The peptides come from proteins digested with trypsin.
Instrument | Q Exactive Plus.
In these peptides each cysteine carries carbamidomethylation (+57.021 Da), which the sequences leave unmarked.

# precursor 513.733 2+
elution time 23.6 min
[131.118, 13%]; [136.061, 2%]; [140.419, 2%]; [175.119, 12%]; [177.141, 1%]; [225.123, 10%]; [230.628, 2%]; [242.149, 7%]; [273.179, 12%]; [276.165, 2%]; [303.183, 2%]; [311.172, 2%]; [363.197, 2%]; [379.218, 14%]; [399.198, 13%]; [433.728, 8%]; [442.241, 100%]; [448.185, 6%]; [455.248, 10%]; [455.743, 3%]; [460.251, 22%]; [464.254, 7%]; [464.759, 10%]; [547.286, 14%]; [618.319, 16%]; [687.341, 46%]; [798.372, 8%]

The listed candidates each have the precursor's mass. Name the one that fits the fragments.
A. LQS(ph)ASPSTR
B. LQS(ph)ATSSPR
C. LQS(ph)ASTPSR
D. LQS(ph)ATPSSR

A fits best.

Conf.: confident, 99%
Fragment assignments:
175.119: y_1
225.123: b_2-17
230.628: y_4^2
242.149: b_2
276.165: y_2
311.172: b_3-98
363.197: y_3
442.241: y_4-18
448.185: y_8-18^2
460.251: y_4
547.286: y_5
618.319: y_6
687.341: y_7-98